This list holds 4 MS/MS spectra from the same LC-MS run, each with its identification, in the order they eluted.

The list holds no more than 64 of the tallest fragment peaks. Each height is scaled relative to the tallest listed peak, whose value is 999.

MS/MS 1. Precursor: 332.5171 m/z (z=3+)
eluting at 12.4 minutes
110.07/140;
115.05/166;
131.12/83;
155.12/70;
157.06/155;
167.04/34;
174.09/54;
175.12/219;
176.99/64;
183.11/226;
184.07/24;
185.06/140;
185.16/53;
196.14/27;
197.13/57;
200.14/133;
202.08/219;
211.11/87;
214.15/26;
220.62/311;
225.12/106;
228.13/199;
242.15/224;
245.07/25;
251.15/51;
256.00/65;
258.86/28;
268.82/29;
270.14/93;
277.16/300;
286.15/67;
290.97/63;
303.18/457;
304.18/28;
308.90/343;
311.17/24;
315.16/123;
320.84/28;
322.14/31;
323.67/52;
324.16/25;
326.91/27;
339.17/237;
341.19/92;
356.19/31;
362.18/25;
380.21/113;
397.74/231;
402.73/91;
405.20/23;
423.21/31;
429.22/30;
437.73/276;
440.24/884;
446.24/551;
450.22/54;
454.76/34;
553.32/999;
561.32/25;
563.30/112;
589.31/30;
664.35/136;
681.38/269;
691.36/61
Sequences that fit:
1. SNLQIHQR (0.99)
Precursor mass error: -1.4 ppm
Intensity explained: 66%
What each peak is:
ion	m/z
y1	175.12
y2	303.18
y3	440.24
y3++	220.62
y4	553.32
y4++	277.16
y5	681.38
y5++	341.19
y6++	397.74
y7++	454.76
b2	202.08
b3	315.16
y2-NH3	286.15
y3-NH3	423.21
y5-NH3	664.35
y7-NH3++	446.24
b2-H2O	184.07
b2-NH3	185.06
a2	174.09
internal-NL-CO	200.14
internal-LQ-CO	214.15
internal-NL	228.13
internal-LQ	242.15
internal-IH	251.15
internal-NLQ	356.19
Imm-H	110.07

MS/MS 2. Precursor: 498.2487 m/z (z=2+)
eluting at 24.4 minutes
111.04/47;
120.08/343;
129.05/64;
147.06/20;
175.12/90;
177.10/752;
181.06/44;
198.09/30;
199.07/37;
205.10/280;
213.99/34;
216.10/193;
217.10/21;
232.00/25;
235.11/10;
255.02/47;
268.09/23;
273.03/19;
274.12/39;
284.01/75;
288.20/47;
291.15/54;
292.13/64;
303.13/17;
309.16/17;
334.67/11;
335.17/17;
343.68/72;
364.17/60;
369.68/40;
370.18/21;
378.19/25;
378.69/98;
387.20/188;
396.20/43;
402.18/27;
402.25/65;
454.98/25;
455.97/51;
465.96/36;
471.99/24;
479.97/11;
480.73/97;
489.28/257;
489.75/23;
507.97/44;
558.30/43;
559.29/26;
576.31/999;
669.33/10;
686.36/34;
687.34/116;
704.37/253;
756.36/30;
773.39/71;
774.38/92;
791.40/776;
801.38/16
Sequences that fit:
1. GFSQSSNLR (0.99)
Precursor mass error: -0.4 ppm
Intensity explained: 81%
What each peak is:
ion	m/z
y1	175.12
y2	288.20
y3	402.25
y4	489.28
y5	576.31
y6	704.37
y7	791.40
y7++	396.20
b2	205.10
b3	292.13
y5-H2O	558.30
y6-H2O	686.36
y6-NH3	687.34
y6-H2O++	343.68
y7-H2O	773.39
y7-NH3	774.38
y7-H2O++	387.20
b3-H2O	274.12
b4-H2O	402.18
a2	177.10
internal-SQ-H2O	198.09
internal-SQ	216.10
internal-FS-H2O	217.10
internal-FS	235.11
internal-SQS	303.13
Imm-F	120.08

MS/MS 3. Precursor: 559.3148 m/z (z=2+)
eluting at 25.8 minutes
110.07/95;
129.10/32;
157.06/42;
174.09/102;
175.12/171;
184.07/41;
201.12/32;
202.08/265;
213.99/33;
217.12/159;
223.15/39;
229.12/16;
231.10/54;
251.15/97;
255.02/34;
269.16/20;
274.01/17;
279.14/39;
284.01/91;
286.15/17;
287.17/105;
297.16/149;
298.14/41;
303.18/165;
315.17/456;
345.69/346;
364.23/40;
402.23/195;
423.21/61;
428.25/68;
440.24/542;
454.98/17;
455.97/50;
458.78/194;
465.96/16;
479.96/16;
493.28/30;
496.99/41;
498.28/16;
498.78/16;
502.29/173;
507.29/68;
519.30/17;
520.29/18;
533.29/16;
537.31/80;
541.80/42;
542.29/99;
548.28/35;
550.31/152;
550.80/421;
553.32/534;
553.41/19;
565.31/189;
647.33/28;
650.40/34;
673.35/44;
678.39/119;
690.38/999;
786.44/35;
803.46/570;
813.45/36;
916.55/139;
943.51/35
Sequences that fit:
1. NSLLHIHQR (0.99)
Precursor mass error: -0.2 ppm
Intensity explained: 87%
What each peak is:
ion	m/z
y1	175.12
y2	303.18
y3	440.24
y4	553.32
y5	690.38
y5++	345.69
y6	803.46
y6++	402.23
y7	916.55
y7++	458.78
y8++	502.29
b2	202.08
b3	315.17
b4	428.25
b5	565.31
b6	678.39
b8	943.51
y2-NH3	286.15
y3-NH3	423.21
y5-NH3	673.35
y6-NH3	786.44
y8-H2O++	493.28
b2-H2O	184.07
b3-H2O	297.16
b3-NH3	298.14
b5-NH3	548.28
a2	174.09
a3	287.17
a5	537.31
a6	650.40
precursor-H2O++	550.31
precursor-NH3++	550.80
internal-SL	201.12
internal-LH-CO	223.15
internal-LH	251.15
internal-LLH	364.23
Imm-H	110.07

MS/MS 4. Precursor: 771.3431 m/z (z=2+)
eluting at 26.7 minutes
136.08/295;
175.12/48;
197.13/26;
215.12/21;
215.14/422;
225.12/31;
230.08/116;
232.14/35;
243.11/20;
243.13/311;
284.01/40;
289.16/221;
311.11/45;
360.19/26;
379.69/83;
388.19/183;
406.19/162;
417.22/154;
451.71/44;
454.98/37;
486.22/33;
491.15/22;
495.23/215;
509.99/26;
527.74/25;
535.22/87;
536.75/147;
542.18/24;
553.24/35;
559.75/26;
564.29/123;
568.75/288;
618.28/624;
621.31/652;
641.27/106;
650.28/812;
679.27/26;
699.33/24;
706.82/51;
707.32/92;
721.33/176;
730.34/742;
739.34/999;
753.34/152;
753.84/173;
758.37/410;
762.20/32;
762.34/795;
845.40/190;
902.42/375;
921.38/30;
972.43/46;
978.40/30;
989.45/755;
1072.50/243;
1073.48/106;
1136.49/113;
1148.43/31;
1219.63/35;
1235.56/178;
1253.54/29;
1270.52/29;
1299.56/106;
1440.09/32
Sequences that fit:
1. EIYM(ox)SGSHGFQGGR (0.99)
Precursor mass error: -0.8 ppm
Intensity explained: 80%
What each peak is:
ion	m/z
y1	175.12
y2	232.14
y3	289.16
y4	417.22
y5	564.29
y6	621.31
y7	758.37
y7++	379.69
y8	845.40
y9	902.42
y9++	451.71
y10	989.45
y10++	495.23
y11	1136.49
y11++	568.75
y12	1299.56
y12++	650.28
y13++	706.82
b2	243.13
b3	406.19
b4	553.24
b8	921.38
b9	978.40
y10-NH3	972.43
y10-H2O++	486.22
y11-CH4SO++	536.75
y11-H2O++	559.75
y12-CH4SO	1235.56
y12-CH4SO++	618.28
y12-H2O++	641.27
b2-H2O	225.12
b3-H2O	388.19
b4-H2O	535.22
b6-H2O	679.27
a2	215.14
precursor-CH4SO++	739.34
precursor-H2O++	762.34
internal-YM(ox)	311.11
Imm-Y	136.08

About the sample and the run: organism=Homo sapiens. The digestion used trypsin. MS/MS fragmentation: HCD.